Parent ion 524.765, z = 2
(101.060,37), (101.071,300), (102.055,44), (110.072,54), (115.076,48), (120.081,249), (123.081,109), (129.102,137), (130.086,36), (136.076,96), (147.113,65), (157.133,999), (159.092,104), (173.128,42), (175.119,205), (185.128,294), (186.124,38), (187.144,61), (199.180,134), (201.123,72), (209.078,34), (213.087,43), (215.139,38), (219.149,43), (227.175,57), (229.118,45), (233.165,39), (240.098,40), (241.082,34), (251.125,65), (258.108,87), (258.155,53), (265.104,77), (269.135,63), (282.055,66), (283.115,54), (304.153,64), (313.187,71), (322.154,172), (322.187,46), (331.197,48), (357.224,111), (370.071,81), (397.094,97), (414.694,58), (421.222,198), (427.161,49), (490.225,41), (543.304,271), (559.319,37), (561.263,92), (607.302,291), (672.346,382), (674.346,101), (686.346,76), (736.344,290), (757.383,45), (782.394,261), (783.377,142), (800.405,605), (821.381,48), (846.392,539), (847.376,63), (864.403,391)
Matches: {"AIQEWVM(ox)R": "firm"}
Elemental formula: C46H73N13O13S | Matched intensity: 65% | Bond coverage: 6 of 7 | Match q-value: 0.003 | Neutral mass: 1047.515 Da | Cleavage: one end was not made by the enzyme | Stretches of unproven order: A1-I2
Fragment matches:
(101.060,37) <none>, (101.071,300) <imm. Q>, (102.055,44) <imm. E>, (110.072,54) <none>, (115.076,48) <none>, (120.081,249) <none>, (123.081,109) <none>, (129.102,137) <none>, (130.086,36) <none>, (136.076,96) <none>, (147.113,65) <none>, (157.133,999) <a2>, (159.092,104) <imm. W>, (173.128,42) <none>, (175.119,205) <y1>, (185.128,294) <b2>, (186.124,38) <none>, (187.144,61) <none>, (199.180,134) <none>, (201.123,72) <none>, (209.078,34) <none>, (213.087,43) <none>, (215.139,38) <none>, (219.149,43) <none>, (227.175,57) <none>, (229.118,45) <none>, (233.165,39) <none>, (240.098,40) <internal QE-H2O>, (241.082,34) <none>, (251.125,65) <none>, (258.108,87) <internal QE>, (258.155,53) <y2-CH4SO>, (265.104,77) <none>, (269.135,63) <none>, (282.055,66) <none>, (283.115,54) <none>, (304.153,64) <y4++>, (313.187,71) <b3>, (322.154,172) <y2>, (322.187,46) <none>, (331.197,48) <none>, (357.224,111) <y3-CH4SO>, (370.071,81) <none>, (397.094,97) <none>, (414.694,58) <none>, (421.222,198) <y3>, (427.161,49) <none>, (490.225,41) <none>, (543.304,271) <y4-CH4SO>, (559.319,37) <none>, (561.263,92) <none>, (607.302,291) <y4>, (672.346,382) <y5-CH4SO>, (674.346,101) <none>, (686.346,76) <none>, (736.344,290) <y5>, (757.383,45) <none>, (782.394,261) <none>, (783.377,142) <none>, (800.405,605) <y6-CH4SO>, (821.381,48) <none>, (846.392,539) <y6-H2O>, (847.376,63) <y6-NH3>, (864.403,391) <y6>

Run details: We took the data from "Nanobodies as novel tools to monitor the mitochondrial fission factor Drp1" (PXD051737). organism=Homo sapiens. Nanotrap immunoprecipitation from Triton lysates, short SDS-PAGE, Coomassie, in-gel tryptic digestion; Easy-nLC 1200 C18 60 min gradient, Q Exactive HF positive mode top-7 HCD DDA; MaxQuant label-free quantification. Recorded for this sample: strain: U2OS; material: cell lysate pull-down (bound fraction); extract: nanotrap immunoprecipitation. The proteins were cleaved with trypsin. Acquisition was done on Q Exactive HF. Where isotope peaks gave a fragment's charge, it was converted to its singly charged m/z.